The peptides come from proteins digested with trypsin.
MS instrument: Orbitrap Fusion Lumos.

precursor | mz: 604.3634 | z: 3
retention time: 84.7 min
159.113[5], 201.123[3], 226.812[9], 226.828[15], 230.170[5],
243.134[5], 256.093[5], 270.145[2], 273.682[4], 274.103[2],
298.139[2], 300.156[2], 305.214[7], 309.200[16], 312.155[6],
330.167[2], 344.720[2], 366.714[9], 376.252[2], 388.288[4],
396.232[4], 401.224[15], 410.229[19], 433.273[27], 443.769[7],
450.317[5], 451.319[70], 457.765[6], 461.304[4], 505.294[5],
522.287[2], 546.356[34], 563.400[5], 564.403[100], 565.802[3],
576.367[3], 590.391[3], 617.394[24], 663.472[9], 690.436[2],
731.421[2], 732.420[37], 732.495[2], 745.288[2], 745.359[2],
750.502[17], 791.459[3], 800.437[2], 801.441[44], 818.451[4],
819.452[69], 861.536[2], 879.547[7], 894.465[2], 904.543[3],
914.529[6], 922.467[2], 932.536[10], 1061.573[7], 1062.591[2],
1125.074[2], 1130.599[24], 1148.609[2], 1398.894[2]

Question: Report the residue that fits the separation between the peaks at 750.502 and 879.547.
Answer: The difference is 129.045, which corresponds to glutamate (E), residue mass 129.043.

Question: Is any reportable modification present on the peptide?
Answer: Yes. What should be reported: a TMTpro tag on the N-terminus and a TMTpro tag on K11.

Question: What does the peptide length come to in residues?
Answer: 11 residues in total.

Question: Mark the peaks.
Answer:
mz,ion
451.319,y1
564.403,y2
663.472,y3
750.502,y4
879.547,y5
433.273,b1
546.356,b2
617.394,b3
732.420,b4
819.452,b5
932.536,b6
1061.573,b7
1148.609,b8
732.495,y4-H2O
861.536,y5-H2O
801.441,b5-H2O
914.529,b6-H2O
1130.599,b8-H2O
791.459,a5
904.543,a6
201.123,internal SL
243.134,internal LE
256.093,internal ADS-H2O
274.103,internal ADS
300.156,internal LAD
312.155,internal SLE-H2O
330.167,internal SLE
305.214,intact tag

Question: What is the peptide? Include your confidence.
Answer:
#1 (+304.21)-QLADSLESVLK(+304.21) (99%)

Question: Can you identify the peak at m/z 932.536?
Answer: Assignment for m/z 932.536: b6, i.e. the first 6 residues (QLADSL), charge 1+.

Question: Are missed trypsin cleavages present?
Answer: It has none.

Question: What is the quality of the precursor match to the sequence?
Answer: Computed m/z 604.3638, giving -0.7 ppm error.

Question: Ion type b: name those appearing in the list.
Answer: b1, b2, b3, b4, b5, b6, b7 and b8.